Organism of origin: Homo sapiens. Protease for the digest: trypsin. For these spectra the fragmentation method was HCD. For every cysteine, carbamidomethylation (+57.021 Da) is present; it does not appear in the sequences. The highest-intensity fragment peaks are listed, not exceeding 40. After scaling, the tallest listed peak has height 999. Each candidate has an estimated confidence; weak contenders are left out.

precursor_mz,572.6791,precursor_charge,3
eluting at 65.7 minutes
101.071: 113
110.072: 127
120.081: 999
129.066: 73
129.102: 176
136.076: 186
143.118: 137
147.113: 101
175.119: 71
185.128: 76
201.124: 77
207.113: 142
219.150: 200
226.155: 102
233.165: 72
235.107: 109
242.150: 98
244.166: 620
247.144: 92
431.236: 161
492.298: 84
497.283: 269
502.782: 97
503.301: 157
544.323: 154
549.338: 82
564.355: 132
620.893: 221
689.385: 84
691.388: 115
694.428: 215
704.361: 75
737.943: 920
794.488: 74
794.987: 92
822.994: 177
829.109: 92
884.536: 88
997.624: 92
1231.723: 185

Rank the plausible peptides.
AGISFIIKRPFLEPK
ID confidence: 99%

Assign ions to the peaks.
a2 101.071
imm. F 120.081
b2 129.066
y1-H2O 129.102
y1 147.113
internal IS 201.124
internal SF-CO 207.113
y2-H2O 226.155
internal SF 235.107
b3 242.150
y2 244.166
y12³⁺ 492.298
y9²⁺ 564.355
y10²⁺ 620.893
y11²⁺ 694.428
y12²⁺ 737.943
y13²⁺ 794.488
y13²⁺+i 794.987
y14²⁺ 822.994